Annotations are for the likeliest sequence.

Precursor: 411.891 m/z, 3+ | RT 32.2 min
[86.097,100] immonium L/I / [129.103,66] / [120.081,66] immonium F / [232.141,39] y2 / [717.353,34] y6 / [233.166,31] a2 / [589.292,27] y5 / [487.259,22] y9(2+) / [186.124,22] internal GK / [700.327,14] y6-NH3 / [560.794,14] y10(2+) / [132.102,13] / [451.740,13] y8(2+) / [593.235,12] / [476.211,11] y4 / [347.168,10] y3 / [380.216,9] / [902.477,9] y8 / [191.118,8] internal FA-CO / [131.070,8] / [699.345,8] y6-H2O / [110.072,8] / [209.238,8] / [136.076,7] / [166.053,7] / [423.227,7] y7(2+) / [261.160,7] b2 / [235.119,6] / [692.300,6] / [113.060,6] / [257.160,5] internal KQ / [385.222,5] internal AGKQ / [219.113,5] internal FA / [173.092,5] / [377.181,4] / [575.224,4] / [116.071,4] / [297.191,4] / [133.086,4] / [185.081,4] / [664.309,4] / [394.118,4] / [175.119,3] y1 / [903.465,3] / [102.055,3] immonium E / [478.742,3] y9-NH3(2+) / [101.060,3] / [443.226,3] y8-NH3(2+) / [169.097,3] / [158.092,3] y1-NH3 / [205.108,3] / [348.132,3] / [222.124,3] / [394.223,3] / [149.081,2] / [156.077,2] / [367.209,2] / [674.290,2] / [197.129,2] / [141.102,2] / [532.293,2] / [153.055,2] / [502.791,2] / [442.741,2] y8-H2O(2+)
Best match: IFAGKQLEDGR - confident, 99%
PTMs: none
Chemical formula: C54H88N16O17
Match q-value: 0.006

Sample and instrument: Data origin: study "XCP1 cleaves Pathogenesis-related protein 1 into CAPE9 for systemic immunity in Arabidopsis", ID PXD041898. Derived from Arabidopsis thaliana. Experimental condition: material: Leaf; genotype: wild type; treatment: salicylic acid. Peptides were generated by digestion with trypsin. Source instrument: Q Exactive HF.